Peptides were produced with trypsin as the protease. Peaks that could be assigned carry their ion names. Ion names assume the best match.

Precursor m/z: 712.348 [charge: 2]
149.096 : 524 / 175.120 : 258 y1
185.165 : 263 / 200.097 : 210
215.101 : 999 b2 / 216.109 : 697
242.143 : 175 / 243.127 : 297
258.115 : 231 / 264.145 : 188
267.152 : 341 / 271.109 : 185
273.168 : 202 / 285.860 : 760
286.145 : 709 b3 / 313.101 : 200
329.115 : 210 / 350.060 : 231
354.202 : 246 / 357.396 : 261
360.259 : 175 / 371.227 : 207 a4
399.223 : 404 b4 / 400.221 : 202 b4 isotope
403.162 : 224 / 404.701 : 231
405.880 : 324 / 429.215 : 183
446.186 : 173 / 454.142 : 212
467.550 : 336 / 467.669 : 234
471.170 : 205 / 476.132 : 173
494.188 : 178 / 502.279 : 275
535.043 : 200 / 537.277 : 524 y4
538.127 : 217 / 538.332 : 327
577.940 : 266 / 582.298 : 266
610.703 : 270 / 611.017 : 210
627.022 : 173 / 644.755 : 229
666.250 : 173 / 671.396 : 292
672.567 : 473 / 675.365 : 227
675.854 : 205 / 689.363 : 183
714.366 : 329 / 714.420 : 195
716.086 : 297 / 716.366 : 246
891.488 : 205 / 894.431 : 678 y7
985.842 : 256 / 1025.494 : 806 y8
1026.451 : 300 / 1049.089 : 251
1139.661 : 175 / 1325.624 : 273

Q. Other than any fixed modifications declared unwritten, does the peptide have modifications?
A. No, there is none to report.

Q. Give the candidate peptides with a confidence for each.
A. {"VDALMDEINFTR": "99%"}

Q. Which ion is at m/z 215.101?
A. m/z 215.101 is labelled b2, which refers to the first 2 residues (VD), charge 1+.

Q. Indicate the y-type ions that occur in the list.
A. y1, y4, y7 and y8.